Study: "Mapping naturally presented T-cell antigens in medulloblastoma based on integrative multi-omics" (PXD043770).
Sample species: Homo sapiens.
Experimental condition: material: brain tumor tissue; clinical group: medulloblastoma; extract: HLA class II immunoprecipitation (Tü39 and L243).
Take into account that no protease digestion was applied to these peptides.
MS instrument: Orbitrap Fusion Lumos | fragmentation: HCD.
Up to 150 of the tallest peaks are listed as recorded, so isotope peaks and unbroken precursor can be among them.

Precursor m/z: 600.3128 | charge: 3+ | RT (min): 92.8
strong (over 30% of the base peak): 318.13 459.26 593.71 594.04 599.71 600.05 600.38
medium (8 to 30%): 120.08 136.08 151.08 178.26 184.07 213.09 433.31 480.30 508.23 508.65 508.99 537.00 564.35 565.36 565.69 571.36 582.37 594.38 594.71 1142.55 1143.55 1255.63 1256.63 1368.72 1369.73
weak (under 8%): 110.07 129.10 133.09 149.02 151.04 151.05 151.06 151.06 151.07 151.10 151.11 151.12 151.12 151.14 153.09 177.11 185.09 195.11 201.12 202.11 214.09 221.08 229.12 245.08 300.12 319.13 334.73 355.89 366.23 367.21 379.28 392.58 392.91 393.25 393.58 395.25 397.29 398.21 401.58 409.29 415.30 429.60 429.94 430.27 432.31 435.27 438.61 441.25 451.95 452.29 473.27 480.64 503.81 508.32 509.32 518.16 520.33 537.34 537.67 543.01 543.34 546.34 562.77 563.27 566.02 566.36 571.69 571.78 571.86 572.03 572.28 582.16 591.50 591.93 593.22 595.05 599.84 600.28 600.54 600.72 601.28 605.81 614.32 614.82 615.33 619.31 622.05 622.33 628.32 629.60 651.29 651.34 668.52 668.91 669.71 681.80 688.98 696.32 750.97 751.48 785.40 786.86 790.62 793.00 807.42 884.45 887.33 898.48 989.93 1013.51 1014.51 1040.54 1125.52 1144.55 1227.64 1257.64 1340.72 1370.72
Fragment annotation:
  221.08 y2 +DS
  318.13 y3 +P
  622.33 b6
  785.40 b7 +Y
  898.48 b8 +I
  1013.51 b9 +D
  1142.55 b10 +E
  571.78 b10++
  1255.63 b11 +L
  628.32 b11++
  1368.72 b12 +L
  300.12 y3-H2O
  1125.52 b10-NH3
  562.77 b10-H2O++
  563.27 b10-NH3++
  619.31 b11-H2O++
  1227.64 a11
  1340.72 a12
  110.07 immonium H
  136.08 immonium Y
  319.13 y3 iso1
  572.28 b10++ iso1
  1014.51 b9 iso1
  1143.55 b10 iso1
  1144.55 b10 iso2
  1256.63 b11 iso1
  1257.64 b11 iso2
  1369.73 b12 iso1
  1370.72 b12 iso2
Match: TNGVIHYIDELLIPDS (99%)
PTMs: none
Elemental formula: C81H127N19O27
Calculated monoisotopic mass: 1797.9149 Da
Precursor error: +0.9 ppm
Share of listed intensity explained: 20%
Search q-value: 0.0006
Precursor neutral mass: 1797.917 Da
Order not shown by the fragments: T1-H6, D15-S16